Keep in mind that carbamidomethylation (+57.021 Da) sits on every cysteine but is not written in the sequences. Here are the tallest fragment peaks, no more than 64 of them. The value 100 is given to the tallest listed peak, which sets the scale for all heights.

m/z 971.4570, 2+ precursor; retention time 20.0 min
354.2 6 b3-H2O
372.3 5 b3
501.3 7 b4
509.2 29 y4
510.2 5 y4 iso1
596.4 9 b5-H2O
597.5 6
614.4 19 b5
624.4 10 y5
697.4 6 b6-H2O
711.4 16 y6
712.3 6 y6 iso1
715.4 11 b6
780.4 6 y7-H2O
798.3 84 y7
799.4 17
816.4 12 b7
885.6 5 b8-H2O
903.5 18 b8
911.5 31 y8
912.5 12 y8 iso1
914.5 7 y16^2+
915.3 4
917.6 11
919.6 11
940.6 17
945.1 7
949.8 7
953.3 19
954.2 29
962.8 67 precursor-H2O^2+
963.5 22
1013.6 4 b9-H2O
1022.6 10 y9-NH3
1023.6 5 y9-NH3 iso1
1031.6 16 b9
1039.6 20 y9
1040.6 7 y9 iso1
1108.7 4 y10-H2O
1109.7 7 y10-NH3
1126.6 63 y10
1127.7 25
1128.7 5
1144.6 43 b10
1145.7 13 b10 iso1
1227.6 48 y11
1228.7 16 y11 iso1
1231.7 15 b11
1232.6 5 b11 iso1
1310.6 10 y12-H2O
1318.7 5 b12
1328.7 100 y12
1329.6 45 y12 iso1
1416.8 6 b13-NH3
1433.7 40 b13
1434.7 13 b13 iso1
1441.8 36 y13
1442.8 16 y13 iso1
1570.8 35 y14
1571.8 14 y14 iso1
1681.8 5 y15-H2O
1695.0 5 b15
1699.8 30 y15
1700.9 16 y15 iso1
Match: NKEEITTSQISSDTCTK
Probability correct: 99%
Other candidates: -
Modifications: only the fixed ones; Molecular formula: C77H132N22O34S; Calculated mass: 1940.8997 Da; Precursor mass error: -0.1 ppm; Cleavages seen: 14 of 16; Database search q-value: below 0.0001; Observed mass: 1940.899 Da; Order taken from the database: T14-C15, T16-K17

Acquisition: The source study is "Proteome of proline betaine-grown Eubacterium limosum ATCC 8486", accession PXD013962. The analysed material came from Eubacterium limosum. The sample: strain: ATCC 8486; material: cells; medium: defined medium with 50 mM proline betaine; treatment: growth substrate proline betaine. Digested with trypsin. Note that the instrument was Orbitrap Fusion. Fragments were measured at unit resolution, so match them within 0.5 m/z.